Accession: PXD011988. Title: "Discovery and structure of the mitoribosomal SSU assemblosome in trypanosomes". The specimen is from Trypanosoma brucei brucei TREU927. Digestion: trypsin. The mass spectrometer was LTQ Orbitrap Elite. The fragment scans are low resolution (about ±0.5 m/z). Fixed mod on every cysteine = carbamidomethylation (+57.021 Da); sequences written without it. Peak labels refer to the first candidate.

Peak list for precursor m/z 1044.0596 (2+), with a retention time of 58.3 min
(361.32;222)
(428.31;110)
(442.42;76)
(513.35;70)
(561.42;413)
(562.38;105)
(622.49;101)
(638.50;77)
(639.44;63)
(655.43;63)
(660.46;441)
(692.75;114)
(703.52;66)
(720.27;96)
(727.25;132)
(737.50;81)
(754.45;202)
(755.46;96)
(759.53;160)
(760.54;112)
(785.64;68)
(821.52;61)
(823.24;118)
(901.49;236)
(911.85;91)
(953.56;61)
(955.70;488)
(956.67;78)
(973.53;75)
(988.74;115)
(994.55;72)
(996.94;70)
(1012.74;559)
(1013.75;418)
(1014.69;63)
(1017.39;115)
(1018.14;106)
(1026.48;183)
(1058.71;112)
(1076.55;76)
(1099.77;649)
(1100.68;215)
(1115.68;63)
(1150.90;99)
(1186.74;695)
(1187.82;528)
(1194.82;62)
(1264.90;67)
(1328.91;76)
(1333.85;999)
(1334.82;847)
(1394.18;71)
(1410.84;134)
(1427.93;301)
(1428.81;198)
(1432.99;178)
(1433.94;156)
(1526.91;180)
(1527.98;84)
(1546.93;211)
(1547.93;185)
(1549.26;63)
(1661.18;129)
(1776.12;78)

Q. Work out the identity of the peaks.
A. y3 (361.32) | b4 (428.31) | y4-H2O (442.42) | a5 (513.35) | y5 (561.42) | y5 M+1 (562.38) | b6-NH3 (638.50) | b6 (655.43) | y6 (660.46) | b7-NH3 (737.50) | b7 (754.45) | b7 M+1 (755.46) | y7 (759.53) | y16-H2O++ (821.52) | b8 (901.49) | y9 (955.70) | y9 M+1 (956.67) | b9 (988.74) | y10 (1012.74) | y10 M+1 (1013.75) | b10-NH3 (1058.71) | y11 (1099.77) | y11 M+1 (1100.68) | b11-NH3 (1115.68) | y12 (1186.74) | y12 M+1 (1187.82) | b13 (1328.91) | y13 (1333.85) | y13 M+1 (1334.82) | b14-NH3 (1410.84) | b14 (1427.93) | b14 M+1 (1428.81) | y14 (1432.99) | y14 M+1 (1433.94) | b15 (1526.91) | b15 M+1 (1527.98) | y15 (1546.93) | y15 M+1 (1547.93)

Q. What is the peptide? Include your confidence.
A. VVNDINVFSSGPVVVTVADR
Certainty: 99%